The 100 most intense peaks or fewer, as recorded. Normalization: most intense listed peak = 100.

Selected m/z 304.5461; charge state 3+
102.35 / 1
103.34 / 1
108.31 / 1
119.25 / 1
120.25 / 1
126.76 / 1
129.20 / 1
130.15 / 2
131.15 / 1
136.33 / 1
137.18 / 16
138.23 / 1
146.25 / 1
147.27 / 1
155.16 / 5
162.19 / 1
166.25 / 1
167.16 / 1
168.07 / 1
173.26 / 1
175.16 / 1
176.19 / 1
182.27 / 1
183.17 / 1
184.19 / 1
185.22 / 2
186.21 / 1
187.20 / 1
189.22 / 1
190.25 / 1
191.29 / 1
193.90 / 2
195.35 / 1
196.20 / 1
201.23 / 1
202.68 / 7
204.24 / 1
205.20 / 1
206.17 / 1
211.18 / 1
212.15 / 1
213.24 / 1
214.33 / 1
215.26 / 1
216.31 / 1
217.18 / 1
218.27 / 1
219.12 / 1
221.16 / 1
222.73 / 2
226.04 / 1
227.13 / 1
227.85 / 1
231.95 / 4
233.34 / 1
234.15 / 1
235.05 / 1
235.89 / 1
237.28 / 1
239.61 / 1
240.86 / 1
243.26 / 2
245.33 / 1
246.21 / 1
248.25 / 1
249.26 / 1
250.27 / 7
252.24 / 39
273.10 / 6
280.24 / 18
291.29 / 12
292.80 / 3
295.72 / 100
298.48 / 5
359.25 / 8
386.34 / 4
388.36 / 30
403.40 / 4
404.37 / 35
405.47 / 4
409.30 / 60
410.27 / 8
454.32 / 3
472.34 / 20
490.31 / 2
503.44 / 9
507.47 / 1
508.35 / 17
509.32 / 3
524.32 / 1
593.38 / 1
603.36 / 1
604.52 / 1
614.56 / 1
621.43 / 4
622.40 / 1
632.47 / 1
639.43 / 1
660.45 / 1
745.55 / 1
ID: R[Label:13C(6)15N(4)]LEVLK[Label:13C(6)15N(2)]K[Label:13C(6)15N(2)] [confident, 99%]
Monoisotopic mass: 910.6174 Da
Precursor error: -1.0 ppm
Share of listed intensity explained: 52%
Bond coverage: 5 of 6
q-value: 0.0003
Protein: DEAD-box ATP-dependent RNA helicase CshA (cshA, Q99SH6)
Organism: Staphylococcus aureus
Measured neutral mass: 910.616 Da
Order not shown by the fragments: R1-L2
Peaks accounted for:
137.18  y(1)-H2O
155.16  y(1)
202.68  y(3)^2
252.24  a(2) or y(4)^2
280.24  b(2)
291.29  y(2)
386.34  y(3)-H2O
404.37  y(3)
405.47  y(3) 13C
409.30  b(3)
410.27  b(3) 13C
490.31  b(4)-H2O
503.44  y(4)
508.35  b(4)
509.32  b(4) 13C
621.43  b(5)
622.40  b(5) 13C

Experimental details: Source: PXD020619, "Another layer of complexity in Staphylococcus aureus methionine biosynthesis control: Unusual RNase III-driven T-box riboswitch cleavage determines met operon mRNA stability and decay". The sample derives from Staphylococcus aureus subsp. aureus str. Newman. The study examines how a T-box riboswitch and RNase III/RNase J-mediated RNA decay control the methionine biosynthesis operon metICFE-mdh in Staphylococcus aureus. For proteomics, bacteria grown in chemically defined medium without methionine were given methionine and sampled over time, both for label-free protein quantification and for protein half-life determination by a SILAC-style heavy/light arginine and lysine medium switch. Conditions of this sample: strain: Newman; material: cells; medium: chemically defined medium without methionine; treatment: methionine addition after methionine deprivation; dose: 10 mM methionine. Cleaved with trypsin. The fragment scans are low resolution (about ±0.5 m/z).